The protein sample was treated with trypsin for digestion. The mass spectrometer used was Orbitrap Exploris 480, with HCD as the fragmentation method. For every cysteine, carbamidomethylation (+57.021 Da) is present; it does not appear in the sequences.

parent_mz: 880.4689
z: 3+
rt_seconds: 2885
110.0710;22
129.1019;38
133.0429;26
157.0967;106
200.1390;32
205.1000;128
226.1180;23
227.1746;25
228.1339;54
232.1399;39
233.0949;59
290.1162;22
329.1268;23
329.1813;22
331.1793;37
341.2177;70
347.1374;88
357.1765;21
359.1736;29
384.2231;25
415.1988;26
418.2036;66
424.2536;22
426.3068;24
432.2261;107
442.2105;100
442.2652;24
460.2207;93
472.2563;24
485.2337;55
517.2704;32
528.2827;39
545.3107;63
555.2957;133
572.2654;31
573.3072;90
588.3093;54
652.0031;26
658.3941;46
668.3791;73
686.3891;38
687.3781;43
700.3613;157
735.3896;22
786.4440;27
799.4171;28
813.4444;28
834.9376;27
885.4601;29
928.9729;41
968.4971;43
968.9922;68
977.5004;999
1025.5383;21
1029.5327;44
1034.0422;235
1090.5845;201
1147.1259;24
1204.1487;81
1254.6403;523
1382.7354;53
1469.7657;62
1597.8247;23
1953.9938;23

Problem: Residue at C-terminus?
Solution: Arginine [R].

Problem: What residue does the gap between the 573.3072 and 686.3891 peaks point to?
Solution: Taking the difference yields 113.0819, in agreement with leucine or isoleucine (L/I), residue mass 113.0841.

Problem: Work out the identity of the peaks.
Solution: 977.5004 [y20^2], 1254.6403 [y13], 1034.0422 [y21^2], 1090.5845 [y22^2], 555.2957 [b6-18], 205.1000 [a2], 432.2261 [a5], 157.0967 [internal-VG], 442.2105 [b5-18], 460.2207 [b5], 573.3072 [b6], 347.1374 [b4], 1204.1487 [y25^2], 668.3791 [b7-18], 341.2177 [internal-GGIL], 968.9922 [y20-17^2], 418.2036 [y4], 545.3107 [a6], 1469.7657 [y15], 233.0949 [b2], 485.2337 [internal-PSTAQ], 588.3093 [y6], 228.1339 [internal-GGI], 1382.7354 [y14], 658.3941 [a7], 1029.5327 [y11], 968.4971 [b20-17^2], 687.3781 [y7], 928.9729 [y19^2], 232.1399 [y2], 686.3891 [b7], 129.1019 [internal-VG-28], 517.2704 [y5], 572.2654 [internal-PSTAQS], 359.1736 [internal-MGGI], 885.4601 [y18^2], 799.4171 [y16^2], 834.9376 [y17^2], 786.4440 [y8], 227.1746 [internal-IL], 1147.1259 [y23^2], 226.1180 [internal-PQ], 1597.8247 [y16], 329.1268 [b4-18], 1953.9938 [y20], 735.3896 [y15^2], 290.1162 [b3], 1025.5383 [y21-17^2], 357.1765 [internal-PSTA]

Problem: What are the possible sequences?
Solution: TMGGILLPSTAQSKPQGGEVVAVGEGR (confidence 99%)

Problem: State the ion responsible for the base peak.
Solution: m/z 977.5004 is y20^2: the last 20 residues (PSTAQSKPQGGEVVAVGEGR), charge 2+.